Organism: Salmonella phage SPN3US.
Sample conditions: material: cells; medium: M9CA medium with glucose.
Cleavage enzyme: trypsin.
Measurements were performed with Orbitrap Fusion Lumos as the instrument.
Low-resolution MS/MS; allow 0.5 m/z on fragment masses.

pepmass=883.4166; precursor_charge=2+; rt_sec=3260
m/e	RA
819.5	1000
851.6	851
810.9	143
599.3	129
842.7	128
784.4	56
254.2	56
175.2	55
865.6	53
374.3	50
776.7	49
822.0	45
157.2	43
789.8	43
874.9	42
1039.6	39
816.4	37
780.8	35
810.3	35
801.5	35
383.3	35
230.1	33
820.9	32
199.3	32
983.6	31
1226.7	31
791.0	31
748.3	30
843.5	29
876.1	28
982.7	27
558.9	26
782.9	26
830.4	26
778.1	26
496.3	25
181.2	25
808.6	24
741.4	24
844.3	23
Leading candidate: RPETDAVSM[+15.9949]LM[+15.9949]EQAR, probability 90%
Molecular formula: C70H120N22O27S2 | Theoretical neutral mass: 1764.8135 Da | Cleavages seen: 5 of 14 | Precursor neutral mass: 1764.819 Da | Order not fixed by the main ion series: R1-P2, T4-D5, A6-E12, Q13-A14
Fragment assignments: 157.2 (y1-H2O), 175.2 (y1), 254.2 (b2), 374.3 (y3), 383.3 (b3), 599.3 (b5)